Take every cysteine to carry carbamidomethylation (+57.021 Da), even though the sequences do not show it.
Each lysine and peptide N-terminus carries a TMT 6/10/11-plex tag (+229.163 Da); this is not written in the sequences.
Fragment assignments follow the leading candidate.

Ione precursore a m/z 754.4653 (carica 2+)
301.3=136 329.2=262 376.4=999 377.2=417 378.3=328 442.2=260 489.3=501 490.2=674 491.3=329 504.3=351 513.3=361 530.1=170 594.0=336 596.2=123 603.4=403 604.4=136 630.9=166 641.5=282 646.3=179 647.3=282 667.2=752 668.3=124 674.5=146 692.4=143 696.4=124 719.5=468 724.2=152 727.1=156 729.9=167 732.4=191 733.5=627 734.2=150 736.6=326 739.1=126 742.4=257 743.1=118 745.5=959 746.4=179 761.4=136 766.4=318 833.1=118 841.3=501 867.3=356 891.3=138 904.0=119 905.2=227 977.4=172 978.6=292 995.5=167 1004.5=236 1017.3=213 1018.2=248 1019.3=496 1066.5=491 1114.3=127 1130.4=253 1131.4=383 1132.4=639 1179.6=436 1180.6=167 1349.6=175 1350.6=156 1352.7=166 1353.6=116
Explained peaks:
y_1+	376.4
y_3+	504.3
y_4+	667.2
y_5+	766.4
y_6+	867.3
y_7+	995.5
y_8+	1066.5
y_9+	1179.6
b_1+	329.2
b_2+	442.2
b_3+	513.3
b_4+	641.5
b_5+	742.4
b_6+	841.3
b_7+	1004.5
b_9+	1132.4
y_7-H2O+	977.4
a_1+	301.3
precursor-H2O++	745.5
y_4+ isotope	668.3
y_9+ isotope	1180.6
Call: VIAQTVYGAK
ID confidence: firm, 99%
Theoretical neutral mass: 1506.9176 Da; Precursor mass error: -1.0 ppm; Bond coverage: 8 of 9; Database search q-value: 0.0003; From protein: Monofunctional C1-tetrahydrofolate synthase, mitochondrial (Mthfd1l, Q3V3R1); Protein positions: 870-879; Precursor neutral mass: 1506.916 Da; Order not fixed by the main ion series: G8-A9

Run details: The sample was taken from Mus musculus. The protease used was trypsin. Fragmentation | CID. Fragment m/z values are accurate only to about 0.5.